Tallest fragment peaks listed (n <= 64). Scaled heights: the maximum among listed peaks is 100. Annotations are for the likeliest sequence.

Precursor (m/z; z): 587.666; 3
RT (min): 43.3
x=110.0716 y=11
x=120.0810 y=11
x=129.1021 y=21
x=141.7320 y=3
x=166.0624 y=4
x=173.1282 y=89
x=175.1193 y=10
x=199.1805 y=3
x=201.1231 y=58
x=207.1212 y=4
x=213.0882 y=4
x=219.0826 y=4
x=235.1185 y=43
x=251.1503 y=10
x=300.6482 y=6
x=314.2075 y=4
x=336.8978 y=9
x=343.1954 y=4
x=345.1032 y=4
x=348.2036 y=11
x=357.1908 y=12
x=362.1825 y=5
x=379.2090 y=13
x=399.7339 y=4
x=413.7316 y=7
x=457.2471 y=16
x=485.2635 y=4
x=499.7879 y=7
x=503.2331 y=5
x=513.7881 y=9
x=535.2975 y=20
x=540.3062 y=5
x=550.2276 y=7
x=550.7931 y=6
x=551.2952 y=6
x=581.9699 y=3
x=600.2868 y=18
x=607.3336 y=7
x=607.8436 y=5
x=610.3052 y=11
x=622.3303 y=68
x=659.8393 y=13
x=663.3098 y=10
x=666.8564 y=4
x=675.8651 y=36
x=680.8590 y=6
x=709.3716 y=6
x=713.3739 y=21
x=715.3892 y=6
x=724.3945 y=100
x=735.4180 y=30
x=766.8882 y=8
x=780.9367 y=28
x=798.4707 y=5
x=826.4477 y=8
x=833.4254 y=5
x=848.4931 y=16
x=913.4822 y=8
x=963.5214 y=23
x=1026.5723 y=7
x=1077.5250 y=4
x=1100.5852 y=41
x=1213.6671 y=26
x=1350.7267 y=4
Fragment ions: 110.07 = immonium H; 120.08 = immonium F; 173.13 = a2; 175.12 = y1; 201.12 = b2; 235.12 = int(PH); 251.15 = int(HL); 314.21 = b3; 348.20 = int(IPH); 362.18 = y3-NH3; 379.21 = y3; 399.73 = b7++; 457.25 = b8++; 485.26 = int(PHLH); 503.23 = int(HLHD); 513.79 = b9++; 535.30 = y5; 550.79 = y10++; 551.30 = y10++ iso1; 600.29 = int(PHLHD); 607.33 = y11++; 622.33 = y6; 666.86 = y12-H2O++; 675.87 = y12++; 713.37 = int(PHLHDL); 715.39 = y13-H2O++; 724.39 = y13++; 735.42 = y7; 780.94 = y14++; 798.47 = b7; 848.49 = y8; 913.48 = b8; 963.52 = y9; 1026.57 = b9; 1100.59 = y10; 1213.67 = y11; 1350.73 = y12
Likeliest peptide: SIIPHLHDLLSGVFGR
ID confidence: very strong, 99%
Other possibilities: none found
Molecular formula: C81H129N23O21
Calculated mass: 1759.9733 Da
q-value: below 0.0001
Source protein: Non-specific serine/threonine protein kinase (Amuc_0921, B2UQL8)
Protein's organism: Akkermansia muciniphila
Measured neutral mass: 1759.976 Da

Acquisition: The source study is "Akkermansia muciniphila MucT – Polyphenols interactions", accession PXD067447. The material is from Akkermansia muciniphila ATCC BAA-835. Conditions of this sample: strain: MucT (ATCC BAA-835); material: cells; medium: basal medium; treatment: vehicle control; time: 12 h. Protease used: trypsin. Measured on Orbitrap Exploris 480 (HCD).